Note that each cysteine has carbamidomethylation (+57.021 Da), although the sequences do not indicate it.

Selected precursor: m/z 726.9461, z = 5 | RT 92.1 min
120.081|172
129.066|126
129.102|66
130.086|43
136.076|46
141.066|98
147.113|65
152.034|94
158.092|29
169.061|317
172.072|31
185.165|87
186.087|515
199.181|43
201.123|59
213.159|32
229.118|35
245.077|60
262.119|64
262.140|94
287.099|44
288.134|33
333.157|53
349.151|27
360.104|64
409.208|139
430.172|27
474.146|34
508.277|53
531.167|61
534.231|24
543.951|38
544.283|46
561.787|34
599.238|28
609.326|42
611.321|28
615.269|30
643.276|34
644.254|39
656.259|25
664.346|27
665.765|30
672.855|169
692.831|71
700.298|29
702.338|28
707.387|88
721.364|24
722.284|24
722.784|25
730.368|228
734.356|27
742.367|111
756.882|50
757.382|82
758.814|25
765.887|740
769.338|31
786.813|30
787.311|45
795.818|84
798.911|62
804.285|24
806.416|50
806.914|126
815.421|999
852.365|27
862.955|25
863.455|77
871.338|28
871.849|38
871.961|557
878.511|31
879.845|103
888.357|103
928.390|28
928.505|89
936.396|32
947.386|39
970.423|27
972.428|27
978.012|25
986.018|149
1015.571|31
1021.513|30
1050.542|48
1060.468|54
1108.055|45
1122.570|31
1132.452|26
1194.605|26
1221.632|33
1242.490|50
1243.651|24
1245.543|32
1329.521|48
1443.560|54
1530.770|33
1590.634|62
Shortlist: {"GQFNSPHGFCLGNDEDIIVADTNNHRITVFDK": "99%"}
Modified residues: only the fixed ones; Elemental formula: C157H236N46O52S; Calculated mass: 3629.6957 Da; Error: -0.4 ppm; Intensity explained: 76%; Cleavages seen: 23 of 31; Measured neutral mass: 3629.694 Da
Fragment assignments: 120.081: F immonium; 129.102: y1-H2O; 130.086: y1-NH3; 147.113: y1; 158.092: a2; 169.061: b2-NH3; 172.072: internal GN; 185.165: internal IV-CO; 186.087: b2; 201.123: internal TV; 213.159: internal IV; 229.118: internal DI; 245.077: internal DE; 262.119: internal FN; 262.140: y2; 287.099: internal GND; 333.157: b3; 349.151: internal FNS; 360.104: internal DED; 409.208: y3; 430.172: b4-NH3; 474.146: internal NDED; 508.277: y4; 534.231: b5; 543.951: y14+++; 544.283: y14+++ isotope; 599.238: internal PHGFC; 609.326: y5; 643.276: b12-NH3++; 664.346: y11-NH3++; 672.855: y11++; 700.298: b13-NH3++; 721.364: y12-H2O++; 730.368: y12++; 756.882: y13-H2O++; 757.382: y13-NH3++; 765.887: y13++; 806.416: y14-H2O++; 806.914: y14-NH3++; 815.421: y14++; 862.955: y15-H2O++; 863.455: y15-NH3++; 871.961: y15++; 878.511: y7; 879.845: b16-NH3++; 888.357: b16++; 928.505: y16++; 936.396: b17-NH3++; 972.428: b9; 986.018: y17++; 1015.571: y8; 1050.542: y18++; 1108.055: y19++; 1132.452: b10; 1243.651: y10; 1245.543: b11; 1530.770: y13

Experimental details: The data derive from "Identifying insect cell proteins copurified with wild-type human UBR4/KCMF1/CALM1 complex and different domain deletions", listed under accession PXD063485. The sample was prepared from Trichoplusia ni. Sample details: strain: High Five cells; material: purified recombinant human UBR4/KCMF1/CALM1 complex with copurified insect proteins; extract: HisTrap affinity and size-exclusion purification. The enzyme used for digestion was trypsin. Instrument: Orbitrap Exploris 480 (fragmentation by HCD).